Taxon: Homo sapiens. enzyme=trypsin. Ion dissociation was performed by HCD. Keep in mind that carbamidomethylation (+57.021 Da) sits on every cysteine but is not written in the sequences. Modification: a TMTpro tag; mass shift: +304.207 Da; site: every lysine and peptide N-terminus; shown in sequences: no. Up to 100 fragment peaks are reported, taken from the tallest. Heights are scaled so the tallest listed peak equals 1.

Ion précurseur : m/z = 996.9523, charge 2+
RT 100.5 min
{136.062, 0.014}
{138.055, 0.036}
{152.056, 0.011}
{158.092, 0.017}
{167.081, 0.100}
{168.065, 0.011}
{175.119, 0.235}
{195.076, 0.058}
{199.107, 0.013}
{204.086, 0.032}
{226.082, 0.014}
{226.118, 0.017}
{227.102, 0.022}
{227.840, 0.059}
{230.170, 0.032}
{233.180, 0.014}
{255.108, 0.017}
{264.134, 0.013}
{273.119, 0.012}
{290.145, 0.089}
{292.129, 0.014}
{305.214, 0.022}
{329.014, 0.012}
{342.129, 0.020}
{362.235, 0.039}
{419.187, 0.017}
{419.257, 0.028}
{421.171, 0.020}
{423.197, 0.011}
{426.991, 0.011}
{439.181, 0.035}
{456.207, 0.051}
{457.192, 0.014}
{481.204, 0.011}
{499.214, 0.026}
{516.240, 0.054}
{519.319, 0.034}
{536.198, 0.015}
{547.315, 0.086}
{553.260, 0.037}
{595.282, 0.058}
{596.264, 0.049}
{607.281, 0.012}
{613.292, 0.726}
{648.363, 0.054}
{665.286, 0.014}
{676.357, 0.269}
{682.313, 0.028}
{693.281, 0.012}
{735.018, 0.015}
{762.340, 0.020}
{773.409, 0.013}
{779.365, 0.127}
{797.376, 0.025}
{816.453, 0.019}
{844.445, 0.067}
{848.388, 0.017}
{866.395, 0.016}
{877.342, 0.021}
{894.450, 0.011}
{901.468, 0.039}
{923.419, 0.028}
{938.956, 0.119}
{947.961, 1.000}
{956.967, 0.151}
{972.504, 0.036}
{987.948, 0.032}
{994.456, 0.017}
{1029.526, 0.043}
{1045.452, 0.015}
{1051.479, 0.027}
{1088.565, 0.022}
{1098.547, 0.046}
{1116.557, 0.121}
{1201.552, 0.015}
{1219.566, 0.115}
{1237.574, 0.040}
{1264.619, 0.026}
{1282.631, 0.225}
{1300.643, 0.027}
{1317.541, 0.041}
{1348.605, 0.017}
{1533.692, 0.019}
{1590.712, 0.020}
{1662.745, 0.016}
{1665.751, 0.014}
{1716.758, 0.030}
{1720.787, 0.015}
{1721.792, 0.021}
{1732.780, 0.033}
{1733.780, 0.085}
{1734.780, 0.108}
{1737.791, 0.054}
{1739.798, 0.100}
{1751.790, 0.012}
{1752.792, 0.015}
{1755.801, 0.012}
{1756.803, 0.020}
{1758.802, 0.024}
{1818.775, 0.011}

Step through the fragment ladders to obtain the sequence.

The precursor, m/z 996.9523 with charge state 2+, has neutral mass 1991.890 Da.

From the C-terminus, the y series, with water plus one proton (19.018) as its origin:
y1 175.119: +156.101 = R
y2 290.145: +115.026 = D
y3 419.187: +129.042 = E
y4 516.240: +97.053 = P
y5 613.292: +97.052 = P
y? 877.342: +264.050 = residues not identified by this step
y? 1317.541: +440.199 = residues not identified by this step
Taking the last y ion from MH+ leaves 675.36 = residues not identified by this step

b ladder (N-terminus first), start = proton (1.007):
b1 362.235: +361.228 = G with the terminal +304.21
b2 419.257: +57.022 = G
b3 547.315: +128.058 = Q
b4 676.357: +129.042 = E
b5 773.409: +97.052 = P
b6 844.445: +71.036 = A
b7 901.468: +57.023 = G
b8 972.504: +71.036 = A
b9 1029.526: +57.022 = G
b10 1116.557: +87.031 = S
b? 1818.775: +702.218 = residues not identified by this step
Between the last b ion and the whole peptide (MH+ - H2O): 156.11 = R

Sequence with mass gaps: GGQEPAGAGS[gap 264.050]PPEDR.

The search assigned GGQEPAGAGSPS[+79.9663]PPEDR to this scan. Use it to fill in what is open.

- PS[+79.9663]: calculated 264.051, observed 264.050
The peptide's calculated mass is 1991.891 Da.

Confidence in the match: firm, 99%
Annotation:
  158.09 y1-17
  175.12 y1
  199.11 EP-28 internal
  226.12 PAG internal
  227.10 EP internal
  273.12 y2-17
  290.15 y2
  305.21 whole tag
  342.13 PED internal
  362.24 b1
  419.19 y3
  419.26 b2
  439.18 PPED internal
  499.21 y4-17
  516.24 y4
  519.32 a3
  547.32 b3
  595.28 y5-18
  596.26 y5-17
  613.29 y5
  648.36 a4
  676.36 b4
  682.31 y6-98
  773.41 b5
  779.37 y7-98
  816.45 a6
  844.45 b6
  866.40 y8-98
  877.34 y7
  901.47 b7
  923.42 y9-98
  947.96 prec-98^2
  972.50 b8
  987.95 prec-18^2
  994.46 y10-98
  1029.53 b9
  1051.48 y11-98
  1088.57 a10
  1098.55 b10-18
  1116.56 b10
  1219.57 y13-98
  1282.63 b12-98
  1317.54 y13
  1348.61 y14-98
  1533.69 y16-98
  1818.78 b16